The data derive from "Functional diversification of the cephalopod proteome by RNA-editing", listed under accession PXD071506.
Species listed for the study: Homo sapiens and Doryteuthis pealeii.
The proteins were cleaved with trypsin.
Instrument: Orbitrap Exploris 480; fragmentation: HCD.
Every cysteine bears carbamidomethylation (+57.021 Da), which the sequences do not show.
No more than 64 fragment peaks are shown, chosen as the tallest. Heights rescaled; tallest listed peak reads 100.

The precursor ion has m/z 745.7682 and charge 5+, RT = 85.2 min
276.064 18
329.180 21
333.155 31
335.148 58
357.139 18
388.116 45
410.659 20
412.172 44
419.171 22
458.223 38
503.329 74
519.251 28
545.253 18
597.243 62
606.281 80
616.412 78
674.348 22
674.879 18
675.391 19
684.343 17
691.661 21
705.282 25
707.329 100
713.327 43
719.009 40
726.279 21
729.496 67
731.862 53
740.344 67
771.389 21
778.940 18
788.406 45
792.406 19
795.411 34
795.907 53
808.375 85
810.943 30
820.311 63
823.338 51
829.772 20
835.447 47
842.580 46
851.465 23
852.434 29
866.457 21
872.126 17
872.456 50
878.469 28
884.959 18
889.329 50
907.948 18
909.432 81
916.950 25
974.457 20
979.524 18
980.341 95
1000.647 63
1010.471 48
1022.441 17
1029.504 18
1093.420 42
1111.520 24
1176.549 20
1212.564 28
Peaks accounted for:
ion	m/z
y4+	503.329
y5+	616.412
y6+	729.496
y7+	842.580
y9+	1000.647
y13++	674.879
y17++	810.943
y20++	979.524
y25+++	835.447
b3+	329.180
b4+	458.223
b5+	545.253
b6+	705.282
b7+	820.311
b7++	410.659
b8+	980.341
b9+	1093.420
y17-CH4SO++	778.940
internal-QGF	333.155
Peptide matches:
  KEAESCDCLQGFQLTHSLGGGTGSGM[Oxidation]GTLLISKIR | 0.80
  KEAESCDCLQGFQLTHSLGGGTGSGM[Oxidation]GTLLLSKIR | 0.20
Precursor neutral mass: 3723.805 Da
Looks chimeric with: SEGGYEATGGITTTTTTSSQER/3 at m/z 745.34, with y4+ 519.251, y5+ 606.281, y6+ 707.329, y7+ 808.375, y9+ 1010.471, b11+ 1022.441, y10+ 1111.520, y11+ 1212.564